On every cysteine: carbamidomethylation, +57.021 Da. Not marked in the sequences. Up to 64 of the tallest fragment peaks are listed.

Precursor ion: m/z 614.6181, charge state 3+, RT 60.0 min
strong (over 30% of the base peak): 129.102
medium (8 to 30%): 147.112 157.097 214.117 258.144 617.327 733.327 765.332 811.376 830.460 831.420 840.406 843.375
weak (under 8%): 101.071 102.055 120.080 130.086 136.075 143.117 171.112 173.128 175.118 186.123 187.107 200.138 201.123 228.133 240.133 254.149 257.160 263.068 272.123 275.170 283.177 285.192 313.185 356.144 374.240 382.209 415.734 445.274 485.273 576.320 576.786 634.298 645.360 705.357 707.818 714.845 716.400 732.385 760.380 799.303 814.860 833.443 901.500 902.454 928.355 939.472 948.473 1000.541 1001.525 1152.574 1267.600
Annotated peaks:
  147.112 y1
  275.170 y2
  374.240 y3
  445.274 y4
  576.320 y5
  705.357 y6
  833.443 y7
  948.473 y8
  1152.574 y10
  576.786 y10 2+
  1267.600 y11
  634.298 y11 2+
  707.818 y12 2+
  765.332 y13 2+
  814.860 y14 2+
  843.375 y15 2+
  157.097 b2
  214.117 b3
  313.185 b4
  130.086 y1-NH3
  257.160 y2-H2O
  258.144 y2-NH3
  733.327 y13-CH4SO 2+
  811.376 y15-CH4SO 2+
  129.102 a2
  186.123 a3
  285.192 a4
  143.117 int(AV-CO)
  171.112 int(AV)
  200.138 int(VQ-CO)
  228.133 int(VQ)
  263.068 int(DM(+15.99))
  272.123 int(GVD)
  101.071 imm Q
  102.055 imm E
  120.080 imm F
Match: GVGVDM(+15.99)DGFDKEMAVQK
Estimated confidence: very strong
Modifications: oxidation on M6
Elemental formula: C77H124N20O28S2
Mass error: -0.6 ppm
Explained intensity: 68%
Bond coverage: 14 of 16
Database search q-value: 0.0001
Residues the ladder does not order: G1-V2, G8-F9

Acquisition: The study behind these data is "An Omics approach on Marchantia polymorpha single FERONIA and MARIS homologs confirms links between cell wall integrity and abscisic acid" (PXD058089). Sampled organism(s): Marchantia polymorpha. Conditions of this sample: run type: fraction series; material: thallus with rhizoids; pooled conditions: Tak-1, Tak-2, Mpfer-1, Mpmri-1; extract: strong cation exchange fractionation; fraction: SCX fraction 5. Proteins were proteolysed with trypsin. The measurements used Q Exactive Plus as the mass spectrometer and HCD for fragmentation.